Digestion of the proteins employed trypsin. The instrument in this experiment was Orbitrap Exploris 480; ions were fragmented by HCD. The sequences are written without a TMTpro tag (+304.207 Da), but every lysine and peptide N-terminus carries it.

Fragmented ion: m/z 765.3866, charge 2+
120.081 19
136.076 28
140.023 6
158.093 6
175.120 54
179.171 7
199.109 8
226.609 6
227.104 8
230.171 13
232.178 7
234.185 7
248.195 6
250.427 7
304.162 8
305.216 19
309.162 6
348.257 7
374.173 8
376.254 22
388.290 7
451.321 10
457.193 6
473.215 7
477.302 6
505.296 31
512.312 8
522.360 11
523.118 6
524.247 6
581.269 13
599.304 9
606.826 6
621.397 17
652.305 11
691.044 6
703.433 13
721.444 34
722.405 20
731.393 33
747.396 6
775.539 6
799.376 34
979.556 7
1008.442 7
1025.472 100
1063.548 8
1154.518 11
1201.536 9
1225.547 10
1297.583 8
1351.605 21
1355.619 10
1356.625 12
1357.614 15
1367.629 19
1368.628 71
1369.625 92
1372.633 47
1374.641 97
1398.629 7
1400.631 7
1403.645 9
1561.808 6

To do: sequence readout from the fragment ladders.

A precursor at m/z 765.3866 with charge 2+ means a neutral mass of 1528.759 Da.

y ladder (C-terminus first), start = water + proton (19.018):
y1 175.120: +156.102 = R
y2 304.162: +129.042 = E
y4 524.247: +220.085 = possibly G + Y
y5 581.269: +57.022 = G
y6 652.305: +71.036 = A
y7 799.376: +147.071 = F
y9 1025.472: +226.096 = possibly E + P
y10 1154.518: +129.046 = E
Spacing between the final y ion and MH+: 375.25 = A with the terminal +304.21

b series, read from the N-terminus, beginning at a proton (1.007):
b1 376.254: +375.247 = A with the terminal +304.21
b2 505.296: +129.042 = E
b4 731.393: +226.097 = possibly E + P
b ion 1063.548: +332.155 = an unresolved gap
Remainder from the last b ion to MH+ minus water: 448.21 = an unresolved gap

The complement of y 524.247 lies 57.02 from b 1063.548: G
The complement of y 304.162 lies 163.06 from b 1063.548: Y

Combined: AE<gap 226.097>FAGGYER. These steps give only the mass of each gap.

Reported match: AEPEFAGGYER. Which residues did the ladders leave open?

226.097 Da is PE, whose residues add up to 226.095.
Peptide mass: 1528.748 Da (calculated).

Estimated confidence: 0.99
Fragment ions:
y(1) 175.120
y(2) 304.162
y(4) 524.247
y(5) 581.269
y(6) 652.305
y(7) 799.376
y(9) 1025.472
y(10) 1154.518
b(1) 376.254
b(2) 505.296
b(4) 731.393
b(8) 1063.548
y(1)-NH3 158.093
y(9)-NH3 1008.442
a(1) 348.257
a(2) 477.302
internal-PEF 374.173
F immonium 120.081
Y immonium 136.076
cleaved tag 305.216